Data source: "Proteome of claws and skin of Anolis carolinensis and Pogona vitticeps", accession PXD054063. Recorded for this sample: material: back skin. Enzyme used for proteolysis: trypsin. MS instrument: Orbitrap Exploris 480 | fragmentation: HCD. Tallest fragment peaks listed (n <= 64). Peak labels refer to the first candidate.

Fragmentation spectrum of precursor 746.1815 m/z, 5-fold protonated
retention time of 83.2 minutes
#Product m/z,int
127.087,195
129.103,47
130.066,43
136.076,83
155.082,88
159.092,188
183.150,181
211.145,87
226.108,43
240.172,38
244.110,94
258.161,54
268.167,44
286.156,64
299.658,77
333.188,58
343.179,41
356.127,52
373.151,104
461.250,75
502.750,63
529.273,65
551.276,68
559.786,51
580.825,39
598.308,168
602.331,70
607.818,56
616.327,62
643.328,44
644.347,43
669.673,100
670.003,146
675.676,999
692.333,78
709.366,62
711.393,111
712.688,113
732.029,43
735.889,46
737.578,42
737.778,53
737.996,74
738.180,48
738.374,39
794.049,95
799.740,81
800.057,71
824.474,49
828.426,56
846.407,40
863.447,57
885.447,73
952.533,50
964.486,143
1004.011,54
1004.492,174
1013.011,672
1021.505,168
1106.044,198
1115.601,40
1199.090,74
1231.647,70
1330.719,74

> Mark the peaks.
333.188 -> y3+; 461.250 -> y4+; 598.308 -> y5+; 299.658 -> y5++; 711.393 -> y6+; 824.474 -> y7+; 952.533 -> y8+; 1115.601 -> y9+; 735.889 -> y12++; 828.426 -> y14++; 885.447 -> y15++; 643.328 -> y17+++; 1013.011 -> y18++; 675.676 -> y18+++; 1106.044 -> y20++; 1199.090 -> y21++; 529.273 -> b5+; 692.333 -> b6+; 863.447 -> b7+; 964.486 -> b8+; 1021.505 -> b9+; 559.786 -> b10++; 1231.647 -> b11+; 616.327 -> b11++; 1330.719 -> b12+; 1004.011 -> y18-H2O++; 846.407 -> b7-NH3+; 1004.492 -> b9-NH3+; 502.750 -> b9-NH3++; 551.276 -> b10-NH3++; 607.818 -> b11-NH3++; 127.087 -> int(GP-CO); 155.082 -> int(GP); 183.150 -> int(PI-CO); 211.145 -> int(PI); 244.110 -> int(WG); 258.161 -> int(VW-CO); 268.167 -> int(GPI); 286.156 -> int(VW); 343.179 -> int(VWG); 373.151 -> int(WGE); 136.076 -> immonium Y; 159.092 -> immonium W

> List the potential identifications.
GTRVDYK[+43.0058]TGPIVWGEPGTNGQHAFYQLIHQGTR, fairly high

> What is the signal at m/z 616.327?
m/z 616.327 = b11++; the first 11 residues (GTRVDYKTGPI), charge 2+.

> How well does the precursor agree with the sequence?
Error +7.0 ppm vs. calculated m/z 746.1763.